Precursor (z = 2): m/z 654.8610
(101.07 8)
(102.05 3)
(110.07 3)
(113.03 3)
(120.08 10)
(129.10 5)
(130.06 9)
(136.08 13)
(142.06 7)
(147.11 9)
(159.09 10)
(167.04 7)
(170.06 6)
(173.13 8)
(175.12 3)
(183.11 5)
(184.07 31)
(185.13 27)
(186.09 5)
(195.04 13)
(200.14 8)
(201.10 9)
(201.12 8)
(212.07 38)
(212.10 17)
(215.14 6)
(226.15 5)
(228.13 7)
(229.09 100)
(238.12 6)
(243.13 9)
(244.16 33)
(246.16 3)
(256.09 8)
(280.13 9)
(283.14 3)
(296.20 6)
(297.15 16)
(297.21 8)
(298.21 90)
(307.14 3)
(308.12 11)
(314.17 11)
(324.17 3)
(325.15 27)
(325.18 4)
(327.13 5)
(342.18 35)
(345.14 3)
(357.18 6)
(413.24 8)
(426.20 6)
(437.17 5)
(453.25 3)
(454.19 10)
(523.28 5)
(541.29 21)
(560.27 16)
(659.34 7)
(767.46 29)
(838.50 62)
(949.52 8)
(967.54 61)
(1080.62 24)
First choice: NNLEALLQDLR(+10.01), probability 99%
Modified residues: a heavy SILAC label on R11; Formula: C49[13C]6H95N13[15N]4O19; Intensity explained: 64%; Cleavages seen: 8 of 10; Protein: Serine/threonine-protein kinase VRK3 (VRK3, Q8IV63); Residues: 451-461; Measured neutral mass: 1307.707 Da; Stretches of unproven order: none
Peak labels:
m/z 229.09: b2
m/z 298.21: y2
m/z 838.50: y7
m/z 967.54: y8
m/z 212.07: b2-NH3
m/z 342.18: b3
m/z 767.46: y6
m/z 185.13: y1
m/z 325.15: b3-NH3
m/z 1080.62: y9
m/z 541.29: y4
m/z 314.17: int. LEA
m/z 454.19: b4-NH3
m/z 243.13: int. LE
m/z 201.10: a2
m/z 413.24: y3
m/z 101.07: Q immonium
m/z 949.52: y8-H2O
m/z 200.14: int. NL-CO
m/z 228.13: int. NL
m/z 215.14: int. LE-CO
m/z 357.18: int. NLE
m/z 324.17: b3-H2O
m/z 102.05: E immonium

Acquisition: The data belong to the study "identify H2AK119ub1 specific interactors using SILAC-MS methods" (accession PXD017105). The biological material was derived from Homo sapiens. The sample: strain: HEK293T; material: nuclear extract pull-down; extract: mononucleosome pull-down, in-gel digest; bait: H2AK119ub1 mononucleosome and unmodified H2A mononucleosome mixed. Protease: trypsin. How were the spectra acquired? On Q Exactive, using HCD.